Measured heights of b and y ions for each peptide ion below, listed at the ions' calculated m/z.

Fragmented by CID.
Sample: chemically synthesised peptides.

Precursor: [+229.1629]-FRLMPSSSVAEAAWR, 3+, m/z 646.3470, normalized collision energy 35
267.173, 11 b_2²⁺; 323.716, 8 b_3²⁺; 361.198, 4 y_2; 377.239, 2 b_1; 389.236, 4 b_4²⁺; 432.235, 8 y_3; 437.762, 3 b_5²⁺; 481.278, 9 b_6²⁺; 488.746, 1 y_9²⁺; 503.272, 46 y_4;
524.794, 9 b_7²⁺; 533.340, 3 b_2; 568.310, 25 b_8²⁺; 580.788, 4 y_11²⁺; 617.844, 39 b_9²⁺; 632.315, 32 y_5; 653.363, 26 b_10²⁺; 703.352, 60 y_6; 717.884, 100 b_11²⁺; 753.403, 71 b_12²⁺;
777.464, 9 b_4; 780.901, 3 y_14²⁺; 788.921, 56 b_13²⁺; 802.421, 15 y_7; 874.517, 1 b_5; 881.961, 12 b_14²⁺; 889.453, 26 y_8; 961.549, 1 b_6; 976.485, 11 y_9; 1048.581, 2 b_7;
1063.517, 4 y_10; 1135.613, 7 b_8; 1160.569, 9 y_11; 1234.682, 1 b_9; 1291.610, 1 y_12; 1404.694, 1 y_13; 1576.835, 2 b_13

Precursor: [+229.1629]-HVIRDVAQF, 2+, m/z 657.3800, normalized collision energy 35
294.145, 3 y_2; 367.229, 17 b_1; 368.193, 8 y_6²⁺; 424.735, 1 y_7²⁺; 425.758, 57 b_5²⁺; 464.250, 5 y_4; 466.298, 19 b_2; 474.269, 4 y_8²⁺; 475.293, 10 b_6²⁺; 510.811, 19 b_7²⁺;
574.841, 100 b_8²⁺; 579.277, 11 y_5; 735.483, 8 b_4; 848.462, 17 y_7; 850.510, 8 b_5; 947.531, 26 y_8; 949.578, 4 b_6; 1020.615, 12 b_7; 1148.674, 2 b_8

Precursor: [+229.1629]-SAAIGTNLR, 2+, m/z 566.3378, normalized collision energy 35
175.119, 25 y_1; 288.203, 11 y_2; 317.202, 27 b_1; 337.203, 2 y_6²⁺; 388.239, 35 b_2; 402.246, 6 y_3; 408.240, 3 y_8²⁺; 459.276, 100 b_3; 503.294, 5 y_4; 560.315, 59 y_5;
572.361, 43 b_4; 629.382, 35 b_5; 673.399, 32 y_6; 730.430, 30 b_6; 744.436, 45 y_7; 815.473, 50 y_8; 844.473, 73 b_7; 957.557, 53 b_8

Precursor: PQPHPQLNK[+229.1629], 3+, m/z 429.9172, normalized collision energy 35
226.119, 16 b_2; 230.619, 3 b_4²⁺; 343.174, 9 b_6²⁺; 366.234, 1 y_4²⁺; 376.276, 10 y_1; 399.716, 9 b_7²⁺; 414.761, 100 y_5²⁺; 456.738, 4 b_8²⁺; 460.230, 22 b_4; 483.290, 3 y_6²⁺;
490.319, 10 y_2; 531.817, 61 y_7²⁺; 557.283, 26 b_5; 595.846, 6 y_8²⁺; 603.403, 7 y_3; 685.342, 2 b_6; 828.514, 5 y_5

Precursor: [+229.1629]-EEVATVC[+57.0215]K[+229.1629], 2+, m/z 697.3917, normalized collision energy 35
359.213, 40 b_1; 368.715, 15 y_4²⁺; 376.276, 44 y_1; 453.768, 4 y_6²⁺; 488.255, 94 b_2; 518.289, 11 y_7²⁺; 536.306, 70 y_2; 587.324, 80 b_3; 635.375, 57 y_3; 658.361, 70 b_4;
736.422, 63 y_4; 759.409, 27 b_5; 807.460, 100 y_5; 858.477, 24 b_6; 906.528, 63 y_6; 1018.508, 20 b_7; 1035.571, 43 y_7

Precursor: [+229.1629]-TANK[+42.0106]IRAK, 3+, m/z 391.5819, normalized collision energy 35
147.113, 5 y_1; 187.629, 2 y_3²⁺; 218.150, 4 y_2; 244.171, 10 y_4²⁺; 329.224, 29 y_5²⁺; 331.218, 9 b_1; 343.705, 54 b_4²⁺; 374.251, 58 y_3; 386.245, 100 y_6²⁺; 400.247, 11 b_5²⁺;
402.255, 18 b_2; 421.764, 4 y_7²⁺; 478.298, 26 b_6²⁺; 487.335, 65 y_4; 513.817, 47 b_7²⁺; 516.298, 17 b_3; 657.441, 7 y_5; 686.403, 11 b_4

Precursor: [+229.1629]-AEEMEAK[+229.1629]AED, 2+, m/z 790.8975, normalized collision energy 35
301.207, 10 b_1; 430.250, 21 b_2; 559.292, 30 b_3; 624.339, 65 b_7²⁺; 640.798, 2 y_9²⁺; 659.857, 37 b_8²⁺; 690.333, 11 b_4; 691.382, 19 y_4; 724.379, 100 b_9²⁺; 762.419, 37 y_5;
819.376, 30 b_5; 890.413, 11 b_6; 891.462, 17 y_6; 1022.503, 22 y_7; 1151.545, 14 y_8; 1280.588, 9 y_9

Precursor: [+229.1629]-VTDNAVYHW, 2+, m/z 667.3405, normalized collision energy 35
205.097, 1 y_1; 302.648, 4 y_4²⁺; 329.239, 3 b_1; 342.156, 26 y_2; 430.286, 2 b_2; 503.225, 2 y_8²⁺; 505.219, 14 y_3; 545.313, 23 b_3; 565.296, 100 b_8²⁺; 604.288, 3 y_4;
659.356, 10 b_4; 730.393, 14 b_5; 789.368, 12 y_6; 829.462, 57 b_6; 904.395, 1 y_7; 992.525, 96 b_7; 1005.442, 3 y_8; 1129.584, 2 b_8

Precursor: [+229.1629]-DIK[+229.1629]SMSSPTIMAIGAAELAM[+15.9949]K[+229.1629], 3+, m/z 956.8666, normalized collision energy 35
345.197, 19 b_1; 376.276, 58 y_1; 418.741, 2 y_5²⁺; 458.281, 4 b_2; 489.778, 21 y_7²⁺; 523.311, 13 y_2; 560.825, 26 b_6²⁺; 594.348, 13 y_3; 604.341, 21 b_7²⁺; 610.350, 2 y_10²⁺;
652.868, 4 b_8²⁺; 675.870, 2 y_11²⁺; 703.392, 13 b_9²⁺; 707.432, 15 y_4; 732.412, 6 y_12²⁺; 759.934, 32 b_10²⁺; 782.936, 8 y_13²⁺; 815.539, 9 b_3; 825.454, 51 b_11²⁺; 831.462, 13 y_14²⁺;
836.475, 26 y_5; 860.973, 100 b_12²⁺; 874.978, 11 y_15²⁺; 902.571, 11 b_4; 907.512, 45 y_6; 917.515, 75 b_13²⁺; 918.494, 32 y_16²⁺; 946.025, 25 b_14²⁺; 978.549, 15 y_7; 981.544, 38 b_15²⁺;
984.014, 8 y_17²⁺; 1017.062, 42 b_16²⁺; 1027.530, 6 y_18²⁺; 1033.612, 6 b_5; 1035.571, 30 y_8; 1081.584, 47 b_17²⁺; 1120.644, 8 b_6; 1138.126, 45 b_18²⁺; 1148.655, 13 y_9; 1173.644, 32 b_19²⁺;
1206.159, 9 y_19²⁺; 1207.676, 9 b_7; 1219.692, 9 y_10; 1247.162, 15 b_20²⁺; 1262.701, 13 y_20²⁺; 1304.728, 4 b_8; 1350.732, 8 y_11; 1405.776, 2 b_9; 1518.860, 4 b_10; 1649.901, 2 b_11

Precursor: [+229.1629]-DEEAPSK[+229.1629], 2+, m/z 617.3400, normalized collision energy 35
345.197, 40 b_1; 376.276, 23 y_1; 445.245, 2 y_6²⁺; 463.308, 8 y_2; 474.240, 42 b_2; 560.361, 100 y_3; 603.282, 81 b_3; 631.398, 62 y_4; 674.319, 75 b_4; 760.440, 33 y_5;
771.372, 4 b_5; 858.404, 7 b_6; 889.483, 29 y_6

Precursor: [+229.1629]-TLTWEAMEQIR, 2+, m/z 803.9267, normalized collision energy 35
288.203, 4 y_2; 331.218, 30 b_1; 338.676, 2 y_5²⁺; 416.262, 35 y_3; 444.302, 30 b_2; 545.350, 51 b_3; 676.345, 14 y_5; 731.429, 23 b_4; 747.382, 94 y_6; 860.472, 80 b_5;
876.424, 42 y_7; 931.509, 67 b_6; 1062.549, 100 b_7; 1163.551, 79 y_9; 1191.592, 46 b_8; 1276.635, 49 y_10; 1319.650, 28 b_9; 1432.734, 15 b_10

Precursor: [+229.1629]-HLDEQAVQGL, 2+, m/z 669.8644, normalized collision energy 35
317.182, 16 y_3; 367.229, 1 b_1; 416.250, 5 y_4; 426.724, 22 b_5²⁺; 462.243, 100 b_6²⁺; 480.313, 3 b_2; 487.287, 3 y_5; 511.777, 64 b_7²⁺; 575.806, 72 b_8²⁺; 595.340, 13 b_3;
604.317, 57 b_9²⁺; 615.346, 3 y_6; 724.383, 5 b_4; 744.389, 1 y_7; 852.441, 15 b_5; 923.478, 27 b_6; 1022.547, 79 b_7

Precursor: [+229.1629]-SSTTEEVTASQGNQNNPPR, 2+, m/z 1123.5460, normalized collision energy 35
369.224, 13 y_3; 404.234, 8 b_2; 483.267, 7 y_4; 505.282, 4 b_3; 597.310, 4 y_5; 606.330, 9 b_4; 642.308, 1 y_12²⁺; 691.842, 2 y_13²⁺; 725.369, 4 y_6; 735.372, 34 b_5;
839.412, 3 y_7; 864.415, 100 b_6; 896.433, 52 y_8; 963.483, 63 b_7; 965.448, 7 y_18²⁺; 1024.492, 20 y_9; 1064.531, 35 b_8; 1111.524, 29 y_10; 1135.568, 16 b_9; 1182.561, 41 y_11;
1222.600, 10 b_10; 1283.609, 84 y_12; 1350.659, 8 b_11; 1382.677, 55 y_13; 1407.680, 7 b_12; 1511.720, 27 y_14; 1521.723, 2 b_13; 1640.762, 6 y_15; 1649.782, 5 b_14; 1741.810, 10 y_16;
1763.824, 13 b_15; 1842.858, 9 y_17; 1877.867, 15 b_16; 1929.890, 7 y_18; 1974.920, 1 b_17